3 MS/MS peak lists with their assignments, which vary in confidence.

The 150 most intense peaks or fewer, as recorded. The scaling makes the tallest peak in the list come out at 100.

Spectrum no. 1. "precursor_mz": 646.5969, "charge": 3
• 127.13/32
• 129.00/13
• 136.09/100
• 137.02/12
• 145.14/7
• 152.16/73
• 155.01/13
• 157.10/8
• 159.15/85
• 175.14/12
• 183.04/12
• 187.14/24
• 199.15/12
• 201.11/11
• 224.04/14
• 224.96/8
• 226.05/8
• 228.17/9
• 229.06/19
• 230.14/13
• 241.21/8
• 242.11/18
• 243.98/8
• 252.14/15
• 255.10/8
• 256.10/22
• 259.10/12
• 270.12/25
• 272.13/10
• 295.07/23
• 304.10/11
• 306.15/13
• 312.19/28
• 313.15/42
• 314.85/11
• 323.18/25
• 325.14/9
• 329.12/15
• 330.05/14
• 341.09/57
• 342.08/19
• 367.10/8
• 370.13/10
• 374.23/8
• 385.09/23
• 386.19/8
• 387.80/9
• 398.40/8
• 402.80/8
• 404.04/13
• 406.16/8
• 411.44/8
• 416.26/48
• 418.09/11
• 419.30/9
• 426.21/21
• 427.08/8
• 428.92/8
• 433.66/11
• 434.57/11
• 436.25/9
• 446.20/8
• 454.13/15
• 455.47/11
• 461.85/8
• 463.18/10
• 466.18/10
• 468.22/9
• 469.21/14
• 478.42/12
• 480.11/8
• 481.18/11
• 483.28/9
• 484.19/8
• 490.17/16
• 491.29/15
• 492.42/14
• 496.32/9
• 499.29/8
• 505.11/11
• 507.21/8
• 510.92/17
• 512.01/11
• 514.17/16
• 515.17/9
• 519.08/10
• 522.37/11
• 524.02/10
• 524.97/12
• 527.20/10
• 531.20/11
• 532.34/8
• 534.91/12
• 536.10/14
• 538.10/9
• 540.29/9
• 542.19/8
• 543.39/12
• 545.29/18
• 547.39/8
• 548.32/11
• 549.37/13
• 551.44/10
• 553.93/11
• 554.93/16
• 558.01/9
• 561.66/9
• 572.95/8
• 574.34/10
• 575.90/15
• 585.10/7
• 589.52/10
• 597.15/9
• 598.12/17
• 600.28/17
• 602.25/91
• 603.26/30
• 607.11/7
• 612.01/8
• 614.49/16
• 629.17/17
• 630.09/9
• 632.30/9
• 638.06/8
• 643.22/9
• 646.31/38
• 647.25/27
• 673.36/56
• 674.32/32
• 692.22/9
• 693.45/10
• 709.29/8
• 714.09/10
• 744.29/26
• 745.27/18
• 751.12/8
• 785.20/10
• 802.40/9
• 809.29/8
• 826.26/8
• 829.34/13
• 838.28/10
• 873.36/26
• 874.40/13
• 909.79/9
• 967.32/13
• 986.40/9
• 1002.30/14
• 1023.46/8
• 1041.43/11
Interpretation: [-17.0265]-QGTAIGS[+79.9663]EEEEAAGESGPR
Confidence in the match: 98%
Molecular formula: C74H117N22O37P
Matched intensity: 25%
Cleavages seen: 12 of 18
Protein: G patch domain-containing protein 4 (Gpatch4, Q3TFK5)
Matched peaks:
175.14  y1
272.13  y2
329.12  y3
416.26  y4
545.29  y5
602.25  y6
673.36  y7
744.29  y8
873.36  y9
270.12  b3
341.09  b4
454.13  b5
157.10  y1-H2O
255.10  y2-NH3
527.20  y5-H2O
709.29  b8-H3PO4
838.28  b9-H3PO4
967.32  b10-H3PO4
242.11  a3
313.15  a4
603.26  y6+i
674.32  y7+i
874.40  y9+i

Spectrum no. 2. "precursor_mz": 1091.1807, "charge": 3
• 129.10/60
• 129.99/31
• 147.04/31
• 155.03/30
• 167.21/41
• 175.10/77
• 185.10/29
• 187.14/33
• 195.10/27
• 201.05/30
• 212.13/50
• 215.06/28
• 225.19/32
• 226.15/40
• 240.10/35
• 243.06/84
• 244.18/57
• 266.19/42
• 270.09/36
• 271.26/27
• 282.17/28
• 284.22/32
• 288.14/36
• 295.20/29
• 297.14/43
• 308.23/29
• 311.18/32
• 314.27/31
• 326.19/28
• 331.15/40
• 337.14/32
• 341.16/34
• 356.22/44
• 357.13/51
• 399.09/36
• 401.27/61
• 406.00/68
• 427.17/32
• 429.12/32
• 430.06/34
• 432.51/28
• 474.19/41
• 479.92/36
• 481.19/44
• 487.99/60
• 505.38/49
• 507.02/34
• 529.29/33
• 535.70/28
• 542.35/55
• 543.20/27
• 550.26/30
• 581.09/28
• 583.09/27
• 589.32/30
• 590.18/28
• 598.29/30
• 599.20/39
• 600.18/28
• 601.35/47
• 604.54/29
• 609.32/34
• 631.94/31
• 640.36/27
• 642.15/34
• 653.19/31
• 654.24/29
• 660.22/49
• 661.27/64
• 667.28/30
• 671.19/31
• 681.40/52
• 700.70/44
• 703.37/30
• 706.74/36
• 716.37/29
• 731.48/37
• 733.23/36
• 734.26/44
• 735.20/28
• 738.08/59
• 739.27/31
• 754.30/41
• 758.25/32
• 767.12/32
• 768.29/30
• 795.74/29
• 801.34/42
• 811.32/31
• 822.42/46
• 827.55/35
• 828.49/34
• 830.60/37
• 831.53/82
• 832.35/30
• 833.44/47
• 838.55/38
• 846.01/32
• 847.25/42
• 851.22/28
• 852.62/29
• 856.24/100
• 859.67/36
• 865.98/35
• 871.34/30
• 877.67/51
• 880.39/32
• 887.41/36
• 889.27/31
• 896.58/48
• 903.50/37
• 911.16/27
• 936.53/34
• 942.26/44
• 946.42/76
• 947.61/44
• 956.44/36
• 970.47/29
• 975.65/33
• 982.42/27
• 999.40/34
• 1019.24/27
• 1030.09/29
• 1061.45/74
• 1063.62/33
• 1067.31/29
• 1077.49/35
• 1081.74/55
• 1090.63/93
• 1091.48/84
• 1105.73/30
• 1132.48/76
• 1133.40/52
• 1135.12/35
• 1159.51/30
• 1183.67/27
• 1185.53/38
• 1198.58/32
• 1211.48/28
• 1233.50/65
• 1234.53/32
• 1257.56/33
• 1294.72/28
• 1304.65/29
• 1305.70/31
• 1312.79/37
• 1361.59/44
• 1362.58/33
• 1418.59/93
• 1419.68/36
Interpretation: not identified

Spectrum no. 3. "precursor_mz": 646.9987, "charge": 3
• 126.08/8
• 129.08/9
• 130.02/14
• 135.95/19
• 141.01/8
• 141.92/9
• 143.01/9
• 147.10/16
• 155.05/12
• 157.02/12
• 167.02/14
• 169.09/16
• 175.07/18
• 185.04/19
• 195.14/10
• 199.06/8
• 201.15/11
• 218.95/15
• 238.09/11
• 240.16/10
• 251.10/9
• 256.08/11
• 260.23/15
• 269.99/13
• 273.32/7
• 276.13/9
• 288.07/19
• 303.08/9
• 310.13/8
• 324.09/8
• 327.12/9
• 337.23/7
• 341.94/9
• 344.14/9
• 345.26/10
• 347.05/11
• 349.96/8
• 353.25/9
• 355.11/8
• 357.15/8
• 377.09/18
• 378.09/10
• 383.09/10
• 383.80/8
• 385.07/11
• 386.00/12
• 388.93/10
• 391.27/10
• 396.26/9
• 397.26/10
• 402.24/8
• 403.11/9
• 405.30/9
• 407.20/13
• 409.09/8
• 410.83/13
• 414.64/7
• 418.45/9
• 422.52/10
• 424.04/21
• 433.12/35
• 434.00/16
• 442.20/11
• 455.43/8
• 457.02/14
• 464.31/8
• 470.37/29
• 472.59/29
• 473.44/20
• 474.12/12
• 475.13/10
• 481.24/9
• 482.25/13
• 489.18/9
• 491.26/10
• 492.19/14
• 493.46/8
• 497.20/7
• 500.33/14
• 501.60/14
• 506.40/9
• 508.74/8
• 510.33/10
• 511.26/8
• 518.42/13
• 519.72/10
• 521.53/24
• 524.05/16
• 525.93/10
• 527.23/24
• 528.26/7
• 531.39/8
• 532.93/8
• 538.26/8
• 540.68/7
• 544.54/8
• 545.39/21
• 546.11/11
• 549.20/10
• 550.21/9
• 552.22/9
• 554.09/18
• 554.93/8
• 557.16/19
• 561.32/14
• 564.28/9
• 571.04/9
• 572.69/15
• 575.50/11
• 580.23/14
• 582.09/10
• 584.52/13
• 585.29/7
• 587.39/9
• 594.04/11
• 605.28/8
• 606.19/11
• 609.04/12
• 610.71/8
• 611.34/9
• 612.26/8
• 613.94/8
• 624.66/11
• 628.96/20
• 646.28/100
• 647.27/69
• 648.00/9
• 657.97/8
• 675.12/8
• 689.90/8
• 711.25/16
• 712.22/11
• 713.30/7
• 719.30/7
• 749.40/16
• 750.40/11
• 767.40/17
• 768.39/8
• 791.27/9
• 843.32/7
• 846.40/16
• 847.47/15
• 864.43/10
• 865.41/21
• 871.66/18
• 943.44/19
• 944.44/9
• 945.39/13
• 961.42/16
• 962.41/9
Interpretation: unassigned

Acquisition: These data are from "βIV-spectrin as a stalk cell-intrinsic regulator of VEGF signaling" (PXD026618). Species: Mus musculus. Spectra were acquired on Orbitrap Fusion Lumos. Fragments were measured at unit resolution, so match them within 0.5 m/z.